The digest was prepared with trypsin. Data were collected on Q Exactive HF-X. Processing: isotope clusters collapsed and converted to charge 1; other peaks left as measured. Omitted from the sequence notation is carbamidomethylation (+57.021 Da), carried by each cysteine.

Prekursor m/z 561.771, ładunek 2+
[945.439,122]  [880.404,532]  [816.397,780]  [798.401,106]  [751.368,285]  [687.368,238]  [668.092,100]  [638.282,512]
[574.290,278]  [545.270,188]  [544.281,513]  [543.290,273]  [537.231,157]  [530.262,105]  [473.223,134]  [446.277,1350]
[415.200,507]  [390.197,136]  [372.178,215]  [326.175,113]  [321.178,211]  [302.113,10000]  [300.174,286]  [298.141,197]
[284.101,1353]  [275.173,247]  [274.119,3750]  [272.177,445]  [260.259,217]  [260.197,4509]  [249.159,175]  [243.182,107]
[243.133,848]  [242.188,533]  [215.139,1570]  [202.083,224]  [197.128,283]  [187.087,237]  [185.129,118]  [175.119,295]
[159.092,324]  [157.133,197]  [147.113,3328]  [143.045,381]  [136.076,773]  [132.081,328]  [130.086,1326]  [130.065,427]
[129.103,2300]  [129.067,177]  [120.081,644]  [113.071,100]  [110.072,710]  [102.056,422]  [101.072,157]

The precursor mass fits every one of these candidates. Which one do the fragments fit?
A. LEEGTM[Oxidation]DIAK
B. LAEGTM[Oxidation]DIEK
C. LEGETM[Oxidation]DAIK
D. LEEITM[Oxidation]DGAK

Candidate D, LEEITM[Oxidation]DGAK. In terms of matched b and y ions, the counts are 5 for A, 2 for B, 4 for C and 9 for D.

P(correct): 99%
Annotation: y1 (147.113) | y1-H2O (129.103) | a2 (215.139) | y1-NH3 (130.086) | b2 (243.133) | y8 (880.404) | y6 (638.282) | E immonium (102.056) | y7 (751.368) | y3 (275.173) | y7-CH4SO (687.368) | b3 (372.178) | y5 (537.231) | y4 (390.197) | int EEIT (473.223)